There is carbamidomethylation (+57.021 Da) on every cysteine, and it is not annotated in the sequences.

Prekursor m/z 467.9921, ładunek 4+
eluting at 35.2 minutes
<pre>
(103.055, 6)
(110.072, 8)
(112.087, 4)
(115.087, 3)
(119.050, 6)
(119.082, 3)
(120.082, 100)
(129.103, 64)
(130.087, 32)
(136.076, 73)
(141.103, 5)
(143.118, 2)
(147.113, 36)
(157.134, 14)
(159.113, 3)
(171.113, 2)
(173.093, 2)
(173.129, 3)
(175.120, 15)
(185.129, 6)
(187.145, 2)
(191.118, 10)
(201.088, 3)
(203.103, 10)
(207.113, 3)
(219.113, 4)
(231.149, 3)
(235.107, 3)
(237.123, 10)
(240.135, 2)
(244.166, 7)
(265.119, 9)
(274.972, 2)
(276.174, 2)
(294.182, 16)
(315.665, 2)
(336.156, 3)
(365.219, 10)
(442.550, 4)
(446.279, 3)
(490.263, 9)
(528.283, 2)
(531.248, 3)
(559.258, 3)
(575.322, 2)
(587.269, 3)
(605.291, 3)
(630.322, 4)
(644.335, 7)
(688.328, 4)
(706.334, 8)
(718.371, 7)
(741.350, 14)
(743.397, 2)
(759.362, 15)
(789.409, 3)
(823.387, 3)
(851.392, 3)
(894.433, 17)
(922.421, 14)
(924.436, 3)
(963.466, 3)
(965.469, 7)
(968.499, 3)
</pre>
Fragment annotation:
  175.120 y1
  490.263 y4
  605.291 y5
  706.334 y6
  963.466 y8
  446.279 b4
  575.322 b5
  743.397 b7
  237.123 y4-NH3++
  587.269 y5-H2O
  688.328 y6-H2O
  141.103 b3-H2O++
  112.087 Imm-R-NH3
  120.082 Imm-F
  136.076 Imm-Y
Candidates, best first:
1) KLGFEPAYEKTDESVR, almost certain, 99%
Monoisotopic mass: 1867.9316 Da | Mass error: +4.1 ppm | Explained intensity: 38% | Backbone bonds with an ion: 8 of 15 | Neutral mass: 1867.939 Da | Order not fixed by the main ion series: K1-F4, P6-A7, E9-K10, E13-V15

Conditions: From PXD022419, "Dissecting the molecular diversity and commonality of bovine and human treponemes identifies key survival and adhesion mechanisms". Sample conditions: material: cell pellet. Proteolysis: trypsin. Instrument = Q Exactive.